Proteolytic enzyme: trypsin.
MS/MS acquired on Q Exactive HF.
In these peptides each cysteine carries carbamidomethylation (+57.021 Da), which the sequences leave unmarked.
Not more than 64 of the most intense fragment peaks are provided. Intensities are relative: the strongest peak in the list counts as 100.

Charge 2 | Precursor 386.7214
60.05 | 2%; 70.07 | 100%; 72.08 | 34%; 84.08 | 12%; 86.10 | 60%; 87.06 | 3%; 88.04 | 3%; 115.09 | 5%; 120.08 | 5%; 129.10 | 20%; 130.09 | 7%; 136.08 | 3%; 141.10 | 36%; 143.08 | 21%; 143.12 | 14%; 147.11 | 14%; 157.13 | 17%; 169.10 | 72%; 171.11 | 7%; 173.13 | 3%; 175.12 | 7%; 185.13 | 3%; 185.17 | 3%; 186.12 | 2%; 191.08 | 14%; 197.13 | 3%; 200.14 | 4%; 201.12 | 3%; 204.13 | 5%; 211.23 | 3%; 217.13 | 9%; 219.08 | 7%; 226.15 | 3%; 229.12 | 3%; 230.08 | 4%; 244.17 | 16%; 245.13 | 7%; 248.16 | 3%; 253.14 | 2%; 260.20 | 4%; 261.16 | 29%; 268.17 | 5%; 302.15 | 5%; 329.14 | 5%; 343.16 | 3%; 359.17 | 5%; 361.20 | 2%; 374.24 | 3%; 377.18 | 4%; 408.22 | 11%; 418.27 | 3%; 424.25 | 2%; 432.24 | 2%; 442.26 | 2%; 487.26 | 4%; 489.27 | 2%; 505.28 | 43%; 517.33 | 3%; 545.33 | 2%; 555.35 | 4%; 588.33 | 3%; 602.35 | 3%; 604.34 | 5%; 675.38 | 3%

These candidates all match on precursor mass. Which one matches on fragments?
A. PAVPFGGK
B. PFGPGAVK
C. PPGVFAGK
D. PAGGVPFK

Result: A, PAVPFGGK.

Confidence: firm
Assigned peaks:
70.07 → immonium P
169.10 → b2
505.28 → y5
141.10 → a2
72.08 → immonium V
261.16 → y3
129.10 → y1-H2O
143.12 → internal AV-CO
147.11 → y1
84.08 → immonium K-NH3
408.22 → y4
217.13 → internal PF-CO
130.09 → y1-NH3
245.13 → internal PF
171.11 → internal AV
120.08 → immonium F
302.15 → internal PFG
604.34 → y6
268.17 → b3
204.13 → y2
359.17 → internal PFGG
675.38 → y7
197.13 → internal VP
186.12 → y2-H2O
253.14 → y5²⁺